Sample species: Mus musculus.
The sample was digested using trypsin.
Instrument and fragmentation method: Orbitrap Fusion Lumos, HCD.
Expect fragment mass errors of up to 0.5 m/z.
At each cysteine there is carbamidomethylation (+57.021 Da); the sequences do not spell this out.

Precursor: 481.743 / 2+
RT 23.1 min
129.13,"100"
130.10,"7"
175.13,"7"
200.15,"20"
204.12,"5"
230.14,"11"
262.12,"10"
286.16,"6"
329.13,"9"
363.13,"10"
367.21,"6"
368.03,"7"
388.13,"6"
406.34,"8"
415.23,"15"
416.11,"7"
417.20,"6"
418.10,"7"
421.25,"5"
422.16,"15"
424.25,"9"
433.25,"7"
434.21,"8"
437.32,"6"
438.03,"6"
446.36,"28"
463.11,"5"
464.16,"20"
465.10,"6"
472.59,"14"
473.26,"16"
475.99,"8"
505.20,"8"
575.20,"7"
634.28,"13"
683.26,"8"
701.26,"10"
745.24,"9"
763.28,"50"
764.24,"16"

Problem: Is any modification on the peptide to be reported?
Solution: None to report.

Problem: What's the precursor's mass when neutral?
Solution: In daltons, 961.471, from (m/z − 1.00728) × 2.

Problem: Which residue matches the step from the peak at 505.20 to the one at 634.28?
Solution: The spacing of 129.08 matches glutamate (E), whose residue mass is 129.04.

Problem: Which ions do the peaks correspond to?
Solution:
- 763.28: y7
- 446.36: y8(2+)
- 200.15: b2
- 764.24: y7 13C
- 415.23: b8(2+)
- 472.59: p-H2O(2+)
- 634.28: y6
- 363.13: y3
- 262.12: y2
- 701.26: b7
- 745.24: y7-H2O
- 329.13: b3
- 505.20: y5
- 434.21: y4
- 683.26: b7-H2O

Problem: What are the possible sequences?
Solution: {"AKEEAATKD": 0.99}

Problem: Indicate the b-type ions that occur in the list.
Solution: b2, b3, b7 and b8.

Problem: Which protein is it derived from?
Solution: DNA (cytosine-5)-methyltransferase 1 (Dnmt1, P13864), residues 1612 to 1620.

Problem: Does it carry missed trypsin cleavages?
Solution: 2 missed, following K2 and K8.

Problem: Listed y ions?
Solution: y2, y3, y4, y5, y6, y7 and y8.